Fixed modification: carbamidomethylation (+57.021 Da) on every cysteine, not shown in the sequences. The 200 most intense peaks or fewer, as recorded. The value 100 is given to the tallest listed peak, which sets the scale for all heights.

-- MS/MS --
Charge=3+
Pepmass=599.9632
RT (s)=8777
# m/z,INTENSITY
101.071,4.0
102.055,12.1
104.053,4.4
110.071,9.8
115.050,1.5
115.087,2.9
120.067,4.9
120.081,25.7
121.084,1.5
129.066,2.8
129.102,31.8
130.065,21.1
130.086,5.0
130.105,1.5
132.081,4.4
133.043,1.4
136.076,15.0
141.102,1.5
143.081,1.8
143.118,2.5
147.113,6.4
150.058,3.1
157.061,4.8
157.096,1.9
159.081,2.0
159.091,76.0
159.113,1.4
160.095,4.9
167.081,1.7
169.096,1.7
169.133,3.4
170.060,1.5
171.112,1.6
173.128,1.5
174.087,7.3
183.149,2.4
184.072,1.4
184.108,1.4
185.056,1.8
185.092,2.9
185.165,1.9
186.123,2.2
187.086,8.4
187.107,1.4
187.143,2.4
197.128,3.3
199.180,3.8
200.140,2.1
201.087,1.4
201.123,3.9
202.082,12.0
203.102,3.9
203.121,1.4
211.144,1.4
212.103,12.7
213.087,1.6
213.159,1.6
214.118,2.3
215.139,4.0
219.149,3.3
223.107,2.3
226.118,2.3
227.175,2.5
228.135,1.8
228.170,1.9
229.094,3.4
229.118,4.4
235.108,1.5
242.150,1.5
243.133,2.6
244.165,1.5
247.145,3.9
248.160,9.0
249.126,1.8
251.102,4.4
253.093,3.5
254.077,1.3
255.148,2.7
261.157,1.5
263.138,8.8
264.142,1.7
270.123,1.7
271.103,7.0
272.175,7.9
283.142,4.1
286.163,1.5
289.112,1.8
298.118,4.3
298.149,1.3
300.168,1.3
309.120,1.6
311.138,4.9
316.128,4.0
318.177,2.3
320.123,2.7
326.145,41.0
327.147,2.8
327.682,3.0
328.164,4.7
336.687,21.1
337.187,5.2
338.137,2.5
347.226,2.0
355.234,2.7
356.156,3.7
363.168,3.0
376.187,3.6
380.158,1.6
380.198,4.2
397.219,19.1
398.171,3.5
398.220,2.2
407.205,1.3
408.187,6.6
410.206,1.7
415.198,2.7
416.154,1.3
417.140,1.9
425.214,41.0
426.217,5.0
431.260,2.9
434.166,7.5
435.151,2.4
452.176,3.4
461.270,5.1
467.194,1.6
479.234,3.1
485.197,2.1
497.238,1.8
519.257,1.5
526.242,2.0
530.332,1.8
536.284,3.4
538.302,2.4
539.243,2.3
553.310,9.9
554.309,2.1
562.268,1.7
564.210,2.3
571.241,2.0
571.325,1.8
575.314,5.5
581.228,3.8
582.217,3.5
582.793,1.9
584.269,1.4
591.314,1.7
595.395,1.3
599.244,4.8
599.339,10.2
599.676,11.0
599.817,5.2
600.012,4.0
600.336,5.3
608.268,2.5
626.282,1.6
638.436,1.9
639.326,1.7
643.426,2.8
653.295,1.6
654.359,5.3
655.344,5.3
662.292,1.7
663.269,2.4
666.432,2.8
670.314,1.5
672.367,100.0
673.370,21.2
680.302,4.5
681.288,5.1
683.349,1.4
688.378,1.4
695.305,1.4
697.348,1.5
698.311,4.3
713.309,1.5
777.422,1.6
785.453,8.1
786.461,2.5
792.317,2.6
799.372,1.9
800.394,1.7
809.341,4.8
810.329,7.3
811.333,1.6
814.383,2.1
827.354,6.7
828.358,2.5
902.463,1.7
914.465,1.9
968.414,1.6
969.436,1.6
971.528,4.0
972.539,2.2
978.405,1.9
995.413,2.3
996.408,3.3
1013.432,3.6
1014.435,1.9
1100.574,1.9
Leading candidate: NSSYFVEWIPNNVKT - 0.99
Modified residues: none
Formula: C83H120N20O25
Monoisotopic mass: 1796.8733 Da
Precursor mass error: -3.1 ppm
Cleavages seen: 12 of 14
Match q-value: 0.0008
Peptide ends: one end was not made by the enzyme
Order not fixed by the main ion series: N1-S2, F5-V6
Explained peaks:
120.067  y1
248.160  y2
347.226  y3
461.270  y4
575.314  y5
672.367  y6
336.687  y6++
785.453  y7
971.528  y8
1100.574  y9
202.082  b2
289.112  b3
452.176  b4
698.311  b6
827.354  b7
1013.432  b8
102.055  y1-H2O
654.359  y6-H2O
655.344  y6-NH3
327.682  y6-H2O++
591.314  y10-H2O++
184.072  b2-H2O
185.056  b2-NH3
271.103  b3-H2O
434.166  b4-H2O
435.151  b4-NH3
581.228  b5-H2O
582.217  b5-NH3
680.302  b6-H2O
681.288  b6-NH3
809.341  b7-H2O
810.329  b7-NH3
995.413  b8-H2O
996.408  b8-NH3
174.087  a2
670.314  a6
183.149  internal IP-CO
184.108  internal PN-CO
186.123  internal NV-CO
201.123  internal VE-CO
211.144  internal IP
212.103  internal PN
214.118  internal NV
219.149  internal FV-CO
223.107  internal SY-CO
228.170  internal VK
229.094  internal NN
229.118  internal VE
247.145  internal FV
251.102  internal SY
272.175  internal WI-CO
283.142  internal YF-CO
298.118  internal EW-H2O
300.168  internal WI
311.138  internal YF
316.128  internal EW
326.145  internal PNN
376.187  internal FVE
380.158  internal SYF-H2O
398.171  internal SYF
410.206  internal YFV
415.198  internal VEW
425.214  internal PNNV
497.238  internal SYFV
553.310  internal PNNVK
562.268  internal FVEW
120.081  Imm-F
136.076  Imm-Y
159.091  Imm-W
121.084  Imm-F isotope
160.095  Imm-W isotope
327.147  internal PNN isotope
337.187  y6++ isotope
426.217  internal PNNV isotope
554.309  internal PNNVK isotope
673.370  y6 isotope
786.461  y7 isotope
811.333  b7-NH3 isotope
828.358  b7 isotope
972.539  y8 isotope
1014.435  b8 isotope

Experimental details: Organism of origin: Homo sapiens. Experimental condition: material: brain; extract: sarkosyl-insoluble fraction; method: label-free LC-MS/MS, Q Exactive Plus. The protease used was trypsin. Acquired with HCD fragmentation.